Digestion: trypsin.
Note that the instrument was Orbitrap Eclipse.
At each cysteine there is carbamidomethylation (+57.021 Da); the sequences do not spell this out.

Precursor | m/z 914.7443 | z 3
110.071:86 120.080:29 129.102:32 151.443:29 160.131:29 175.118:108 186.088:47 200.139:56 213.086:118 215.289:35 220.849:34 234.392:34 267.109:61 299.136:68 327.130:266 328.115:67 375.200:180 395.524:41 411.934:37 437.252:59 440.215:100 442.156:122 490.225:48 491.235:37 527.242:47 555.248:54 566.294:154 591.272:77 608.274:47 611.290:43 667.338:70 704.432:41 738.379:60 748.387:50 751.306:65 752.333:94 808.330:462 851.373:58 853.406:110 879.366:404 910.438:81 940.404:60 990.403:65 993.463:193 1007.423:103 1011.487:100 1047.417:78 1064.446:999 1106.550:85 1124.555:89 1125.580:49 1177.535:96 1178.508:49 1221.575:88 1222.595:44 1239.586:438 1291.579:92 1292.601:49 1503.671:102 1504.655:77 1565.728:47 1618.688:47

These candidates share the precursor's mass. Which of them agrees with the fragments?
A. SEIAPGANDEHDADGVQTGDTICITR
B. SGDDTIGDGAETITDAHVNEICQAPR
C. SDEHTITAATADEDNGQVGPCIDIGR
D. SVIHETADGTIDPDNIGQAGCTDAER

Which one? D, SVIHETADGTIDPDNIGQAGCTDAER. The matched b and y ions number 2 for A, 1 for B, 1 for C and 24 for D.

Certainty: very high
Labelled peaks: 110.071 = Imm-H; 175.118 = y1; 186.088 = int GQ; 213.086 = int DP; 267.109 = int HE; 327.130 = int PDN; 328.115 = int DPD; 375.200 = y3; 437.252 = b4; 440.215 = int PDNI; 442.156 = int DPDN; 490.225 = y4; 566.294 = b5; 591.272 = y5; 611.290 = b12-H2O^2; 667.338 = b6; 738.379 = b7; 751.306 = y6; 752.333 = y14^2; 808.330 = y7; 853.406 = b8; 879.366 = y8; 910.438 = b9; 990.403 = y9-NH3; 993.463 = b10-H2O; 1007.423 = y9; 1011.487 = b10; 1047.417 = y10-NH3; 1064.446 = y10; 1106.550 = b11-H2O; 1124.555 = b11; 1177.535 = y11; 1221.575 = b12-H2O; 1239.586 = b12; 1291.579 = y12; 1503.671 = y14; 1565.728 = b15; 1618.688 = y15